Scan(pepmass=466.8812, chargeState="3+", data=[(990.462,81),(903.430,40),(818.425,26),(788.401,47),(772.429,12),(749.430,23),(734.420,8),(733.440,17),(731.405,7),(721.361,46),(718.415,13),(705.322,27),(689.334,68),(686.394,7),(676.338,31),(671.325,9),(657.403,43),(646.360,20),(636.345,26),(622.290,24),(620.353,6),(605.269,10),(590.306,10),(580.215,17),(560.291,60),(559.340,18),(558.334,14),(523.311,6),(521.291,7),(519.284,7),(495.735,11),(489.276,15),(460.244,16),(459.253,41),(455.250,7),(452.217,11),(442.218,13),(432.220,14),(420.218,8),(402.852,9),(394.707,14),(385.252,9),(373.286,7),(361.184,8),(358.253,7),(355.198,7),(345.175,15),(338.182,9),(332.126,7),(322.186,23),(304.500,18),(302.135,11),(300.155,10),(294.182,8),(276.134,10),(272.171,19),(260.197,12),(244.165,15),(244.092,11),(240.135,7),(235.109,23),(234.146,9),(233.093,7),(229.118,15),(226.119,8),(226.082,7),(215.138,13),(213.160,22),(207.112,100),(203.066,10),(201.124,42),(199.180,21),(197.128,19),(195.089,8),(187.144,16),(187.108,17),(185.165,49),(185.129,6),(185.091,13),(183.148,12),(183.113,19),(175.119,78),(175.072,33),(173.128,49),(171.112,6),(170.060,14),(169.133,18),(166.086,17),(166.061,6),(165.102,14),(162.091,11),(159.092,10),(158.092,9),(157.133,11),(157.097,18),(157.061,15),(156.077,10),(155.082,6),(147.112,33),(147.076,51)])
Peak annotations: y_1 +R (175.119) | y_2 +F (322.186) | y_3 +H (459.253) | y_4 +T (560.291) | y_5 +E (689.334) | y_5 2+ (345.175) | y_6 +V (788.401) | y_6 2+ (394.707) | y_7 +D (903.430) | y_7 2+ (452.217) | y_8 +S (990.462) | y_8 2+ (495.735) | b_2 +SS (175.072) | y_1-NH3 (158.092) | y_3-NH3 (442.218) | y_5-H2O (671.325) | b_2-H2O (157.061) | b_3-H2O (244.092) | a_2 (147.076) | internal-SDV (302.135)
Sequence: SSSFSDVETHFR
Match confidence: very high, 99%
Lower-ranked matches: none
Modifications: none | Elemental formula: C60H87N17O22 | Monoisotopic mass: 1397.6212 Da | Taxon: Homo sapiens | Observed mass: 1397.622 Da

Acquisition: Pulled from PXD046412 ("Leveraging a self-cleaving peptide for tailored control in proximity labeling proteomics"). Sample species: Homo sapiens. Protease for the digest: trypsin. The instrument used was Q Exactive HF. The peak lists were processed by MaxQuant, which moves fragments of known charge to their 1+ m/z.